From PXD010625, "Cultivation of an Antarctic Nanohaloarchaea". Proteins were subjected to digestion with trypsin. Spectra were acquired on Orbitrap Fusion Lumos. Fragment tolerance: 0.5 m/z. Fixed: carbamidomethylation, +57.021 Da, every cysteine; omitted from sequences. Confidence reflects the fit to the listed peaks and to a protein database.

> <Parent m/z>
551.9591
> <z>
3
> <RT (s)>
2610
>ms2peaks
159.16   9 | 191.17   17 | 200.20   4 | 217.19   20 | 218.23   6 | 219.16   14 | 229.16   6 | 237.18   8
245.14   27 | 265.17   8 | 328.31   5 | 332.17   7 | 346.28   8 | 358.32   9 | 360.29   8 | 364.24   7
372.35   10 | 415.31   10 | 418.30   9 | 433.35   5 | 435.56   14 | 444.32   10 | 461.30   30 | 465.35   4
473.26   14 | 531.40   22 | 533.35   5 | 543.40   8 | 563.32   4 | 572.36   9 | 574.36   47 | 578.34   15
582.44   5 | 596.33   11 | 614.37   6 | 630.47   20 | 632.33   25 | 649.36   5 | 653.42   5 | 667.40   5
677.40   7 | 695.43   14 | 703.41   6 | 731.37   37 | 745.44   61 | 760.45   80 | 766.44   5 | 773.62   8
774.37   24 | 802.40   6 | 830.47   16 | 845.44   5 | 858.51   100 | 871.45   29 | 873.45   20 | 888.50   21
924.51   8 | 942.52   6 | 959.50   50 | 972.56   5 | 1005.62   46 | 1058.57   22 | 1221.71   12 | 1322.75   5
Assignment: AFITYVAQWLDQAK - 99%
Calculated mass: 1652.8562 Da | Backbone bonds with an ion: 10 of 13 | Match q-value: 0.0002 | Neutral mass: 1652.855 Da | Order not shown by the fragments: A1-F2, Q12-K14
Annotated peaks:
- 159.16: imm. W
- 191.17: a2
- 200.20: y2-18
- 217.19: b4(2+)
- 219.16: b2
- 328.31: y3-18
- 332.17: b3
- 346.28: y3
- 415.31: b4-18
- 433.35: b4
- 461.30: y4
- 574.36: y5
- 578.34: b5-18
- 596.33: b5
- 667.40: a6
- 677.40: b6-18
- 695.43: b6
- 745.44: b13-18(2+)
- 760.45: y6
- 766.44: b7
- 871.45: y7-17
- 888.50: y7
- 942.52: y8-17
- 959.50: y8
- 1058.57: y9
- 1221.71: y10
- 1322.75: y11